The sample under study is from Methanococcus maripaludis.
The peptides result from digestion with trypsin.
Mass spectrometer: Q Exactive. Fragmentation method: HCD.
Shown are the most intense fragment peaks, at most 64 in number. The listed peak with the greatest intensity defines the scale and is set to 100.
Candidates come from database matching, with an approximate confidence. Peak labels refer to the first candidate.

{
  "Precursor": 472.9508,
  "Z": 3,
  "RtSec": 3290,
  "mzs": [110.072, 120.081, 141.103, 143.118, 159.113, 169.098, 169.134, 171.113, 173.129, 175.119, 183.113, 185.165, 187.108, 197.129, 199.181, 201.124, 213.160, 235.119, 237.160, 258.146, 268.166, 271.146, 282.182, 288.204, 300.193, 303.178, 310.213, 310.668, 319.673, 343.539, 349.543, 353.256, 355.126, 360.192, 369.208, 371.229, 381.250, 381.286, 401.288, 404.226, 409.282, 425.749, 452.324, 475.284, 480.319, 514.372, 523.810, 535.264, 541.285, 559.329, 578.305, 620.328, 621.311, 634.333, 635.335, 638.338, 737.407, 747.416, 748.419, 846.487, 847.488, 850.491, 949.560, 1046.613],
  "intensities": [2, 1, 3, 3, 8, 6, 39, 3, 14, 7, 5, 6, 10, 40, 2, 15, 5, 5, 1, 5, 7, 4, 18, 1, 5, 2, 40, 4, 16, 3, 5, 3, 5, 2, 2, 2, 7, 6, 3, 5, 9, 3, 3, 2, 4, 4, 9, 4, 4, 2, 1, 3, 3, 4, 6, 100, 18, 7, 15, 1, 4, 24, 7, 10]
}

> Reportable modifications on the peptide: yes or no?
None to report.

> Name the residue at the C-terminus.
R = arginine.

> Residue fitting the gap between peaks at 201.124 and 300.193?
Here the gap is 99.069, a match for valine (V) with its residue mass of 99.068.

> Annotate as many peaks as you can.
y6	638.34
PVL internal	310.21
PV internal	197.13
PV-CO internal	169.13
y8	850.49
y7	737.41
b3-H2O	282.18
y6++	319.67
b2	201.12
a2	173.13
y10	1046.61
SV internal	187.11
y10++	523.81
PVLV internal	409.28
SV-CO internal	159.11
VAP internal	268.17
y9	949.56
APVL internal	381.25
y1	175.12
VL-CO internal	185.17
AP internal	169.10
b2-H2O	183.11
b3	300.19
y4	404.23
PH internal	235.12
SVA internal	258.15
VL internal	213.16
y5	541.29
y6-H2O++	310.67
y5++	271.15
AP-CO internal	141.10
VA-CO internal	143.12
y6-NH3	621.31
y8++	425.75
y6-H2O	620.33
VA internal	171.11
H immonium	110.07
y11++	559.33
y7++	369.21
y3	303.18
y9++	475.28
b4	371.23

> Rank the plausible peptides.
ISVAPVLVPHTAGR (0.99)

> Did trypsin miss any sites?
Missed sites: 0.

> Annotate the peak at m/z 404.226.
At m/z 404.226: y4, corresponding to the last 4 residues (TAGR), charge 1+.